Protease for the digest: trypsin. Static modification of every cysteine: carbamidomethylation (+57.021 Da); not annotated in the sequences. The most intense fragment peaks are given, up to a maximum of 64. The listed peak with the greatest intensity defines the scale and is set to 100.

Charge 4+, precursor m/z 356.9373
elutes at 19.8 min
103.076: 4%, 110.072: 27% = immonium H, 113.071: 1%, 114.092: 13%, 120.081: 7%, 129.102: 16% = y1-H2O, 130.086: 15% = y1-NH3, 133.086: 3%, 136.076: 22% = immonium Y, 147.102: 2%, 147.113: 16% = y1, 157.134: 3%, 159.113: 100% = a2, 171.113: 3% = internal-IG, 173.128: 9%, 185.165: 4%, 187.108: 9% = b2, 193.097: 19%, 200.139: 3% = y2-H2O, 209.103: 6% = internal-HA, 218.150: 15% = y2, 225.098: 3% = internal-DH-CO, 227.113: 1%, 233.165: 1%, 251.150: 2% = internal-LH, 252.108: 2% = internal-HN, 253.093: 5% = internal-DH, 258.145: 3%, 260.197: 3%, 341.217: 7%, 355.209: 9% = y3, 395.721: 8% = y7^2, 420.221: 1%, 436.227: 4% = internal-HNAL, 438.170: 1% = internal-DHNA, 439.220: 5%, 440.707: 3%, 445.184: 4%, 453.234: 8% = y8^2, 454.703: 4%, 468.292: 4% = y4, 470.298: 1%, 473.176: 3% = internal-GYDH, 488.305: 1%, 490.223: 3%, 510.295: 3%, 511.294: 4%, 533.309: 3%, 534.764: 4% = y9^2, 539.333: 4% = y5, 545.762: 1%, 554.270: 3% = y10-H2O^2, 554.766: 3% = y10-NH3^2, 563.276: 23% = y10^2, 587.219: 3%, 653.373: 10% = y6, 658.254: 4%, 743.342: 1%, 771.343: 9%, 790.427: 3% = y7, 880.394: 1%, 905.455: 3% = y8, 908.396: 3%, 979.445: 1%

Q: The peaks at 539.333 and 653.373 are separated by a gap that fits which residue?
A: The observed gap, 114.040, agrees with the residue mass of asparagine (N), 114.043.

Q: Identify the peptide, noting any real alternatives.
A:
1. SVIGYDHNALHAK - 99%